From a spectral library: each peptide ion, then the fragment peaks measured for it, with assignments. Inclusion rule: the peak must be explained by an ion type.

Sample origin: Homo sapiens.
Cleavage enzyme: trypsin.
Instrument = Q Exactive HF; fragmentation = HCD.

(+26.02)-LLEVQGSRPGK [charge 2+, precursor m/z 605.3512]
• 129.1018 → 8 y1-18
• 130.0858 → 4 y1-17
• 147.1125 → 6 y1
• 186.1233 → 3 y2-18
• 200.1390 → 3 internal-VQ-28
• 204.1340 → 3 y2
• 225.1957 → 100 a2
• 228.1341 → 4 internal-VQ
• 253.1907 → 48 b2
• 283.1759 → 3 y3-18
• 301.1625 → 2 internal-GSR
• 301.1862 → 12 y3
• 382.2325 → 26 b3
• 429.2190 → 2 internal-QGSR
• 453.3065 → 4 a4
• 481.3015 → 3 b4
• 544.3190 → 4 y5
• 584.3162 → 3 y6-17
• 601.3401 → 25 y6
• 711.3873 → 6 y7-18
• 712.3725 → 11 y7-17
• 729.3983 → 29 y7
• 828.4662 → 33 y8
• 939.4993 → 9 y9-18
• 940.4882 → 9 y9-17
• 957.5083 → 47 y9
• 1070.5886 → 3 y10
Confidence: 0.85

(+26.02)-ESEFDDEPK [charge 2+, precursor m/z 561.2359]
• 120.0805 → 38 imm(F)
• 128.0703 → 19 a1
• 129.1019 → 57 y1-18
• 130.0860 → 18 y1-17
• 147.1125 → 42 y1
• 156.0653 → 6 b1
• 199.0710 → 6 internal-SE-18
• 215.1023 → 76 a2
• 217.0816 → 4 internal-SE
• 225.0867 → 43 b2-18
• 226.1546 → 23 y2-18
• 227.1025 → 5 internal-EP
• 231.0611 → 5 internal-DD
• 243.0973 → 30 b2
• 244.1653 → 100 y2
• 245.0766 → 5 internal-DE
• 263.1028 → 5 internal-FD
• 354.1288 → 16 b3-18
• 355.1971 → 26 y3-18
• 360.1040 → 4 internal-DDE
• 372.1393 → 11 b3
• 378.1294 → 9 internal-FDD
• 488.2335 → 12 y4
• 603.2601 → 13 y5
• 750.3287 → 22 y6
• 861.3629 → 4 y7-18
• 879.3733 → 6 y7
Confidence: 0.90